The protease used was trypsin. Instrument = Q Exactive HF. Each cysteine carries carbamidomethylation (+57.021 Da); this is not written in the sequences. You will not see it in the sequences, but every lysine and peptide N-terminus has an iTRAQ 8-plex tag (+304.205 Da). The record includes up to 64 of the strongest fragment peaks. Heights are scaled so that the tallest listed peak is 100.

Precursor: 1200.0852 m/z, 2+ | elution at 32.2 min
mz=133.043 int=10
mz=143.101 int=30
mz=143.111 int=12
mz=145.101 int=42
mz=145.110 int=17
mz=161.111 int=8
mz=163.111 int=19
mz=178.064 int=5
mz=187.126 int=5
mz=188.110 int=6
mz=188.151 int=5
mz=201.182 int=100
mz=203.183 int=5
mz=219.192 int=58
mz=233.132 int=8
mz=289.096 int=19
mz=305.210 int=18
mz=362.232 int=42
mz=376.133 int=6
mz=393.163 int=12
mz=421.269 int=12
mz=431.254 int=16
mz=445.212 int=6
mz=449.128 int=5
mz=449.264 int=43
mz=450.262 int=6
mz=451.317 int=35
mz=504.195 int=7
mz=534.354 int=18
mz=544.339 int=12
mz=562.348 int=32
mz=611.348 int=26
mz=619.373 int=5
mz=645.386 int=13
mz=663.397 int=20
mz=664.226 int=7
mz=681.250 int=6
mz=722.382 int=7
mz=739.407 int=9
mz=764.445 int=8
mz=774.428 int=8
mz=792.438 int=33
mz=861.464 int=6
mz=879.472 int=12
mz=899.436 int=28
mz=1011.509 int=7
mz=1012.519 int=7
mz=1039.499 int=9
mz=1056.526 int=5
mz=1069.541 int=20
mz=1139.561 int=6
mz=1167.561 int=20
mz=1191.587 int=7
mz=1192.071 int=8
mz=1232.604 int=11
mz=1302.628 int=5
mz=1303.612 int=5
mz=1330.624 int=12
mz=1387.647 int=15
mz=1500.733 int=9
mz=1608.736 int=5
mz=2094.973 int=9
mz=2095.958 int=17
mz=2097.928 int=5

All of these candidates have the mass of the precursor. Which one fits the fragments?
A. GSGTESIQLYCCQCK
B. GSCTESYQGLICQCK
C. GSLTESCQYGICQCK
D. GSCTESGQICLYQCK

C.

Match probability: 0.99
Marked peaks:
133.04 → immonium C(cam)
289.10 → CQ internal
305.21 → whole tag
362.23 → b1
421.27 → a2
431.25 → b2-H2O
449.13 → CQC internal
449.26 → b2
451.32 → y1
534.35 → a3
544.34 → b3-H2O
562.35 → b3
611.35 → y2
645.39 → b4-H2O
663.40 → b4
722.38 → y3-NH3
739.41 → y3
764.45 → a5
774.43 → b5-H2O
792.44 → b5
861.46 → b6-H2O
879.47 → b6
899.44 → y4
1011.51 → a7
1012.52 → y5
1039.50 → b7
1069.54 → y6
1139.56 → a8
1167.56 → b8
1232.60 → y7
1302.63 → a9
1330.62 → b9
1387.65 → b10
1500.73 → b11